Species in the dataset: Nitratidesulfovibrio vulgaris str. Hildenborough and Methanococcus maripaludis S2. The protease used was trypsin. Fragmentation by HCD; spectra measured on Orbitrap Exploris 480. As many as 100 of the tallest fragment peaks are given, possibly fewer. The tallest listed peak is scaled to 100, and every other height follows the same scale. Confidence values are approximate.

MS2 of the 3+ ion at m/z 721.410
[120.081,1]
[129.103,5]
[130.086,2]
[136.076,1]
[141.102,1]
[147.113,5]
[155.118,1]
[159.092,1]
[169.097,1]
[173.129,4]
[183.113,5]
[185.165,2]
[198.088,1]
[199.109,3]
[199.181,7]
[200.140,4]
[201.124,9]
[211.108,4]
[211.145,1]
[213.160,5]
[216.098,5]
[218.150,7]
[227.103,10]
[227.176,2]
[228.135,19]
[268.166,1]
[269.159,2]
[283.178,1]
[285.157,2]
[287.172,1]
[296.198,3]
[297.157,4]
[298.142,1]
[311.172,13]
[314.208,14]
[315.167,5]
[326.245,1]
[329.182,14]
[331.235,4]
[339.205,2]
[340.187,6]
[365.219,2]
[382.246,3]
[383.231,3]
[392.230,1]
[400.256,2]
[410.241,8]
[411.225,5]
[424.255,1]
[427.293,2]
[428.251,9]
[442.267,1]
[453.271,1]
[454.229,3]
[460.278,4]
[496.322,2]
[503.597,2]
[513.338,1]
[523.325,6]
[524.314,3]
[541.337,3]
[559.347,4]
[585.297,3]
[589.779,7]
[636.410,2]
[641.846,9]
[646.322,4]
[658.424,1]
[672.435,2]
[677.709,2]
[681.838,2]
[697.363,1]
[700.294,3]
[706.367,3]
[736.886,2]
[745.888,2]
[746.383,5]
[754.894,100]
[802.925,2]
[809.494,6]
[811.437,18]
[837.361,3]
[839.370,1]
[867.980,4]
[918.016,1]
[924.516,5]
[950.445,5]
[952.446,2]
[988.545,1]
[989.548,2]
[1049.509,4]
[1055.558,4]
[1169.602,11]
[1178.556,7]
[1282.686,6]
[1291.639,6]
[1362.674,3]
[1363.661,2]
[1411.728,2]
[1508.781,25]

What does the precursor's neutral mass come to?
A neutral mass of 2161.208 Da follows from (m/z − 1.00728) × 3.

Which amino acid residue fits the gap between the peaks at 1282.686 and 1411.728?
The gap amounts to 129.042; the matching residue is glutamate (E) at residue mass 129.043.

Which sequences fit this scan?
INTVLIPEINMDHIVEIAK
Match probability: 90%
Other candidates: none

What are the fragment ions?
| m/z | ion |
|---|---|
| 129.103 | y1-H2O+ |
| 130.086 | y1-NH3+ |
| 147.113 | y1+ |
| 185.165 | VL-CO internal |
| 198.088 | NT-H2O internal |
| 199.109 | PE-CO internal |
| 199.181 | LI-CO internal |
| 200.140 | a2+ |
| 201.124 | y2-NH3+ |
| 211.108 | b2-NH3+ |
| 211.145 | IP internal |
| 213.160 | VL internal |
| 216.098 | NT internal |
| 218.150 | y2+ |
| 227.103 | PE internal |
| 227.176 | LI internal |
| 228.135 | b2+ |
| 297.157 | NTV-H2O internal |
| 311.172 | b3-H2O+ |
| 314.208 | y3-NH3+ |
| 315.167 | NTV internal |
| 326.245 | VLI internal |
| 329.182 | b3+ |
| 331.235 | y3+ |
| 340.187 | IPE internal |
| 400.256 | a4+ |
| 410.241 | b4-H2O+ |
| 411.225 | b4-NH3+ |
| 427.293 | TVLI internal |
| 428.251 | b4+ |
| 442.267 | y4-H2O+ |
| 453.271 | LIPE internal |
| 454.229 | PEIN internal |
| 460.278 | y4+ |
| 513.338 | a5+ |
| 523.325 | b5-H2O+ |
| 524.314 | b5-NH3+ |
| 541.337 | b5+ |
| 559.347 | y5+ |
| 636.410 | b6-H2O+ |
| 641.846 | y11++ |
| 672.435 | y6+ |
| 697.363 | y12-H2O++ |
| 700.294 | PEINMD internal |
| 706.367 | y12++ |
| 736.886 | b13-H2O++ |
| 745.888 | b13++ |
| 746.383 | y13-NH3++ |
| 754.894 | y13++ |
| 802.925 | y14-NH3++ |
| 809.494 | y7+ |
| 811.437 | y14++ |
| 867.980 | y15++ |
| 924.516 | y8+ |
| 1055.558 | y9+ |
| 1169.602 | y10+ |
| 1282.686 | y11+ |
| 1411.728 | y12+ |
| 1508.781 | y13+ |

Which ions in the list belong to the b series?
b2, b3, b4, b5 and b13.

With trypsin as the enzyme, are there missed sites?
Missed sites: 0.

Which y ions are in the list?
y1, y2, y3, y4, y5, y6, y7, y8, y9, y10, y11, y12, y13, y14 and y15.